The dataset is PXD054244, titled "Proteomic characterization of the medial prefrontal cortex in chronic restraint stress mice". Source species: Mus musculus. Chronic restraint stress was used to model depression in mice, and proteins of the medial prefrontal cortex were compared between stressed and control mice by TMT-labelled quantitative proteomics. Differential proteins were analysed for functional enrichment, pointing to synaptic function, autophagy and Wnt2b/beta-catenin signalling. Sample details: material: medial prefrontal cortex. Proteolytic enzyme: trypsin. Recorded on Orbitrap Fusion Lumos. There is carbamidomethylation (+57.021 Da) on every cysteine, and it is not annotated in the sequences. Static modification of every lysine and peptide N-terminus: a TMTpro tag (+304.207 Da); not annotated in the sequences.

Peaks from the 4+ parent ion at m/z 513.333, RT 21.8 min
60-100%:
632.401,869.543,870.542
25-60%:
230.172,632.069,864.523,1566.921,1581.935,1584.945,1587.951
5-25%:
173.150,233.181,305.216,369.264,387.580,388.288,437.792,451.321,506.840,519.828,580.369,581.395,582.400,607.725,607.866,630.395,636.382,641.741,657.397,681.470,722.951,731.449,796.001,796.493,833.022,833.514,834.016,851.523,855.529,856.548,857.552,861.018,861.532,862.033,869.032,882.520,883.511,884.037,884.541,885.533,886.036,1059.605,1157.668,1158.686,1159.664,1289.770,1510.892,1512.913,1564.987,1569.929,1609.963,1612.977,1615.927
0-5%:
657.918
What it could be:
1. KVSDKEK [fairly high]
PTMs: only the fixed ones; Monoisotopic mass: 2049.2940 Da; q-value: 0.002
Explained peaks: 305.216: cleaved tag, 369.264: b1 2+, 451.321: y1, 506.840: y3 2+, 519.828: b4 2+, 580.369: y2, 607.866: y5 2+, 657.397: y6 2+